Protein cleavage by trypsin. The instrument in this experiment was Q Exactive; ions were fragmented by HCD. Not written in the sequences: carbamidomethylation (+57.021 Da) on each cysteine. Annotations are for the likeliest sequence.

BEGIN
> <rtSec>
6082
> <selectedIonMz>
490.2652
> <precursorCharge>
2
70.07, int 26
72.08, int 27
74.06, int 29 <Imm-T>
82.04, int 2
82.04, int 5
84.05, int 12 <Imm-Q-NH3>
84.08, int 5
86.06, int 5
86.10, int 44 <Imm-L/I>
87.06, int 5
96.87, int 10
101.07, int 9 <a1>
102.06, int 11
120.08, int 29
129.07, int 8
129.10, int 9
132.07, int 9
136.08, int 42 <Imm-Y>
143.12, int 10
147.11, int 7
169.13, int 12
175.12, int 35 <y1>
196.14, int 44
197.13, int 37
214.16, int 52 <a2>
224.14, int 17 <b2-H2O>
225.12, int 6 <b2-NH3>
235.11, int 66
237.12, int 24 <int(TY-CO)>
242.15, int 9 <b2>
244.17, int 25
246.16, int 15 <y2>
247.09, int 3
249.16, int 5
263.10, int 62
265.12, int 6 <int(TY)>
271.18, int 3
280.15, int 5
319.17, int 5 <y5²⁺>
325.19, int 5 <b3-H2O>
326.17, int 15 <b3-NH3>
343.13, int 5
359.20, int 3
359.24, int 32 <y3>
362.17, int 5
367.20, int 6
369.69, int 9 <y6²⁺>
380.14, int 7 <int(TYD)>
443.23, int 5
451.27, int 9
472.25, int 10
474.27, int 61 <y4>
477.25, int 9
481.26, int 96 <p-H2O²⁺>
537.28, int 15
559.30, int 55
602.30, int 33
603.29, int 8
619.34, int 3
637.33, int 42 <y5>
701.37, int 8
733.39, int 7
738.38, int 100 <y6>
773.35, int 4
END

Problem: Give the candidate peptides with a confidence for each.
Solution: QITYDLAR
Estimated probability: 0.99

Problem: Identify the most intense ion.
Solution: That's y6 at m/z 738.38, in other words the last 6 residues (TYDLAR), charge 1+.

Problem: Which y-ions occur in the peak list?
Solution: y1, y2, y3, y4, y5 and y6.

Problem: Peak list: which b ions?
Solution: b2.